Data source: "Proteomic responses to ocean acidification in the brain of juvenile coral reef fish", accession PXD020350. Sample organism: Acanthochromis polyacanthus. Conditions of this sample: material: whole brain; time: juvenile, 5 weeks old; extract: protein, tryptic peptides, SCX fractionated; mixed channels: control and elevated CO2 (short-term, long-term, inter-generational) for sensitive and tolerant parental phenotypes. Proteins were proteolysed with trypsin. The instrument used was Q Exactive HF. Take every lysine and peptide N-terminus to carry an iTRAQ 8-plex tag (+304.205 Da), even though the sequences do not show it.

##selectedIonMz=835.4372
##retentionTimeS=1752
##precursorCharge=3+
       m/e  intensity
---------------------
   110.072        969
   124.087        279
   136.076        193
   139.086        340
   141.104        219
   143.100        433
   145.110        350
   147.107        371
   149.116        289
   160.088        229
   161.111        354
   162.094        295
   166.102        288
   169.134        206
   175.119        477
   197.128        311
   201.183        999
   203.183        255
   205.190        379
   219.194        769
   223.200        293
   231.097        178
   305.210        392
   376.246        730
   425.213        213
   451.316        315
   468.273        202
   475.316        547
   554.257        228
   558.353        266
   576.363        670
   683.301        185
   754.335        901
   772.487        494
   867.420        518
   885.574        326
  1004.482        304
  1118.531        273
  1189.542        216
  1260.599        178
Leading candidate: AVTPVLTEEAANHIAEEYSR
Certainty: 99%
Formula: C102[13C]7H174N29[15N]O37
Matched intensity: 54%
Bonds covered: 15 of 19
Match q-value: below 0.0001
From protein: DNA replication licensing factor MCM3 (A0A3Q1EK60)
Protein's organism: Acanthochromis polyacanthus
Precursor neutral mass: 2503.290 Da
Marked peaks: 110.072 [immonium H], 136.076 [immonium Y], 169.134 [int PV-CO], 175.119 [y1+], 197.128 [int PV], 231.097 [int TE], 376.246 [b1+], 425.213 [y3+], 475.316 [b2+], 554.257 [y4+], 558.353 [b3-H2O+], 576.363 [b3+], 683.301 [y5+], 754.335 [y6+], 772.487 [b5+], 867.420 [y7+], 885.574 [b6+], 1004.482 [y8+], 1118.531 [y9+], 1189.542 [y10+], 1260.599 [y11+]